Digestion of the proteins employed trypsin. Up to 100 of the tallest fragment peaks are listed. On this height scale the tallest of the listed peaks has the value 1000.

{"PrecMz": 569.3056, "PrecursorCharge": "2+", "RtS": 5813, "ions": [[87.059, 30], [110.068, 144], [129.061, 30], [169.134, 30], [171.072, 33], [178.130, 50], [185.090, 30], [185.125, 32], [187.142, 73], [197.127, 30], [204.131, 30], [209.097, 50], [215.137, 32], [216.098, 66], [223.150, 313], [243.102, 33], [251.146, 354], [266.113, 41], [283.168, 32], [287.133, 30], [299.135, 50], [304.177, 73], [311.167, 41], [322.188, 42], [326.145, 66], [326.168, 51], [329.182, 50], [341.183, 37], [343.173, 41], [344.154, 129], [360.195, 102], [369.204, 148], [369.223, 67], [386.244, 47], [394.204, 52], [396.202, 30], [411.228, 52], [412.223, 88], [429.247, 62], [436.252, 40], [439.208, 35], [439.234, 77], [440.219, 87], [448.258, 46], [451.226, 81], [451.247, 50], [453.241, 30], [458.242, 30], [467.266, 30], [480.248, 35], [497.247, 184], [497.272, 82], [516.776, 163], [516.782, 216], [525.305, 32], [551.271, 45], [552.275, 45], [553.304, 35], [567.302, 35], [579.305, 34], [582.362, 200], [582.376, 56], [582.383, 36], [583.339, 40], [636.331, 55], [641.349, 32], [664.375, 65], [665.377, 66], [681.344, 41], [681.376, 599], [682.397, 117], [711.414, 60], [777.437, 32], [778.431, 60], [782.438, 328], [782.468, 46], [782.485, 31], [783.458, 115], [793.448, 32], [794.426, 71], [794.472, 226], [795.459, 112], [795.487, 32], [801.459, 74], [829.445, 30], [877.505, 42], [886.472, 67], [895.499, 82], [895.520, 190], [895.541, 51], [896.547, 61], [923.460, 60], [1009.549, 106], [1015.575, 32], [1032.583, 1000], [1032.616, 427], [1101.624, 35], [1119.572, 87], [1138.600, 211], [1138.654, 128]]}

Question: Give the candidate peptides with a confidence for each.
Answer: GANTLIAHQGR, probability 99%

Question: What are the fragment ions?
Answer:
- y6+, 681.376
- y7+, 794.472
- y8+, 895.520
- b4+, 344.154
- y9+, 1009.549
- y3+, 360.195
- b5-NH3+, 440.219
- b5-H2O+, 439.234
- b4-H2O+, 326.145
- b8+, 778.431
- internal-NTL, 329.182
- y8++, 448.258
- y5-NH3+, 551.271
- internal-IAH, 322.188
- y8-H2O+, 877.505
- internal-NTL-H2O, 311.167
- y3-NH3+, 343.173
- b6-NH3+, 553.304
- y7-NH3+, 777.437
- b7+, 641.349
- internal-ANT, 287.133

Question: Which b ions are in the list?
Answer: b4, b7 and b8.

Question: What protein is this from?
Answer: Bifunctional NAD(P)H-hydrate repair enzyme Nnr (nnr, Q9ZJM4, Helicobacter pylori), residues 384 to 394.

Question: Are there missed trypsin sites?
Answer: None were missed.

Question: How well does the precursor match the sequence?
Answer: The calculated m/z equals 569.3098; accordingly, the error equals -7.4 ppm.